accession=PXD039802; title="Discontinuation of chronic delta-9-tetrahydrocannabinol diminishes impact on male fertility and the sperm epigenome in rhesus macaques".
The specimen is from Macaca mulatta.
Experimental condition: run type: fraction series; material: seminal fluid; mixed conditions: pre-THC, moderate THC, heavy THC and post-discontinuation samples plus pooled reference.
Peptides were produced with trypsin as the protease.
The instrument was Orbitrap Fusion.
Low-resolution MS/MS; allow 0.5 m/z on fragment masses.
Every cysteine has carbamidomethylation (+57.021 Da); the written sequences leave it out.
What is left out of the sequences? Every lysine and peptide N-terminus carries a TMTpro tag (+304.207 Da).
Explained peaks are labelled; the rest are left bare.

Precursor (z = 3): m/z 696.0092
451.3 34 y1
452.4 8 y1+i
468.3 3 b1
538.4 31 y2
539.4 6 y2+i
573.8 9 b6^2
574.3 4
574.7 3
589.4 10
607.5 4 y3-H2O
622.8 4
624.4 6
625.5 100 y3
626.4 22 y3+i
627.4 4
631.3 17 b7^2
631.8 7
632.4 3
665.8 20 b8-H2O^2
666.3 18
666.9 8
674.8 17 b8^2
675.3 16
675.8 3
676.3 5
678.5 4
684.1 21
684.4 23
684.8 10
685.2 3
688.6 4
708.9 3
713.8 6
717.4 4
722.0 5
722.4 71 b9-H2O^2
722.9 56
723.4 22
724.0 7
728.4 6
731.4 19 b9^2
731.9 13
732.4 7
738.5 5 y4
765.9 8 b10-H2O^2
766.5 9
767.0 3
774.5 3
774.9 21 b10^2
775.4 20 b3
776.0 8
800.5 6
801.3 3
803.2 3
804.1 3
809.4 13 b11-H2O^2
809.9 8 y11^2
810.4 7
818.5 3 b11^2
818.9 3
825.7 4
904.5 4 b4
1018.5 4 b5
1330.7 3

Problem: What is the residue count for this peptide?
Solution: 12 amino acid residues.

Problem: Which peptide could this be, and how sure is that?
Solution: YM[Oxidation]CENQDSISSK
How sure: confident

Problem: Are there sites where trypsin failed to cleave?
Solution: Zero missed sites.

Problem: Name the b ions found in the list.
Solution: b1, b3, b4, b5, b6, b7, b8, b9, b10 and b11.

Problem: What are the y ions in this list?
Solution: y1, y2, y3, y4 and y11.

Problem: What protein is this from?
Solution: Albumin (ALB, Q28522), residues 279 to 290; the same sequence is also encoded elsewhere (other genes: 1).